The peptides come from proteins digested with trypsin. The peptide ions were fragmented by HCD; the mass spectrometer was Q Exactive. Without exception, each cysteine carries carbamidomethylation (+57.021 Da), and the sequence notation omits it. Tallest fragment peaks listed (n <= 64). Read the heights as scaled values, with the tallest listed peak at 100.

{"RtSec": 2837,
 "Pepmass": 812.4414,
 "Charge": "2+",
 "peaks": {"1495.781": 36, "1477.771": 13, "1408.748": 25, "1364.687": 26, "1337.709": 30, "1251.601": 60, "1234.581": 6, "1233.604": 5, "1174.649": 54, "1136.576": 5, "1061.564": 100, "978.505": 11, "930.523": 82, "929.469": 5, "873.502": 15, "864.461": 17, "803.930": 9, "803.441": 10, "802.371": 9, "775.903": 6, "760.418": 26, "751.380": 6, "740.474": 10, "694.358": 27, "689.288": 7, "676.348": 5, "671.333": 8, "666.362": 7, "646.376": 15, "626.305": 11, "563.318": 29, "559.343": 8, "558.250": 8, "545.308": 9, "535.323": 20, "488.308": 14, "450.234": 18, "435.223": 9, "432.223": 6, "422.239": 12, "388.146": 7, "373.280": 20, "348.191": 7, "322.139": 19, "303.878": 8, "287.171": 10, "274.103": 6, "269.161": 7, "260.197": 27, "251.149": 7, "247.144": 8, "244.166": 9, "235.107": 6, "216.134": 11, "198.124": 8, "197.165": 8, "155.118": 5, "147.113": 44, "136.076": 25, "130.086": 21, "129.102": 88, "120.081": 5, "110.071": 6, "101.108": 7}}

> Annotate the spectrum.
y1 = 147.113 | y2 = 260.197 | y3 = 373.280 | y4 = 488.308 | y5 = 559.343 | y6 = 646.376 | y7 = 760.418 | y8 = 873.502 | y9 = 930.523 | y10 = 1061.564 | y11 = 1174.649 | y12 = 1337.709 | y13 = 1408.748 | y14 = 1495.781 | b2 = 216.134 | b3 = 287.171 | b4 = 450.234 | b5 = 563.318 | b6 = 694.358 | b7 = 751.380 | b8 = 864.461 | b9 = 978.505 | b11 = 1136.576 | b12 = 1251.601 | b12^2 = 626.305 | b13 = 1364.687 | b14 = 1477.771 | y1-18 = 129.102 | y1-17 = 130.086 | b2-18 = 198.124 | b3-18 = 269.161 | b4-18 = 432.223 | b5-18 = 545.308 | b6-18 = 676.348 | b12-17 = 1234.581 | a1 = 101.108 | a4 = 422.239 | a5 = 535.323 | a6 = 666.362 | prec-18^2 = 803.441 | prec-17^2 = 803.930 | AY internal = 235.107 | SAD internal = 274.103 | SAY internal = 322.139 | AYL internal = 348.191 | NSAD internal = 388.146 | SAYL internal = 435.223 | imm(Y) = 136.076

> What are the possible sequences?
{"KSAYLMGLNSADLLK": 0.99}

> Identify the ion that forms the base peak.
At m/z 1061.564: y10, corresponding to the last 10 residues (MGLNSADLLK), charge 1+.